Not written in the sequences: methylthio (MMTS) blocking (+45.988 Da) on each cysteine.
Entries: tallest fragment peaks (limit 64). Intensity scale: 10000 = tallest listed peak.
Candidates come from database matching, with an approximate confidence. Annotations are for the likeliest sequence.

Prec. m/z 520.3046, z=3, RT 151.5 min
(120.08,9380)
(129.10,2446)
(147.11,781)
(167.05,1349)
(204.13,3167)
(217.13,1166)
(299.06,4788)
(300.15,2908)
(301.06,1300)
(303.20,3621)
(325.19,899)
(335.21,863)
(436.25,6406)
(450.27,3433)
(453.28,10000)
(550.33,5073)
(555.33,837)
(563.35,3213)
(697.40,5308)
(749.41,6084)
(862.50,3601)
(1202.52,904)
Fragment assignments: 147.11 [y1 +K] | 204.13 [y2 +G] | 303.20 [y3 +V] | 450.27 [y4 +F] | 563.35 [y5 +L] | 749.41 [y7 +GE] | 862.50 [y8 +L] | 453.28 [b4] | 550.33 [b5 +P] | 697.40 [b6 +F] | 555.33 [b10^2] | 129.10 [y1-18] | 436.25 [b4-17] | 300.15 [int(LGE)] | 325.19 [int(PLN)] | 120.08 [immonium F]
Proposed sequence: KPLNPFLGELFVGK
Conf.: 0.99
PTMs: none
Calculated monoisotopic mass: 1557.8919 Da
Error: +0.0 ppm
Share of listed intensity explained: 87%
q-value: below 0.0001
Taxon: Saccharomyces cerevisiae
Order taken from the database: K1-N4, G8-E9

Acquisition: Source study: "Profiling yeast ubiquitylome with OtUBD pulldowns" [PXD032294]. The sample under study is from Saccharomyces cerevisiae. Sample details: material: whole cell lysate, affinity pulldown eluate; medium: YPD; time: mid-exponential phase. Enzyme: trypsin. Which instrument? Q Exactive.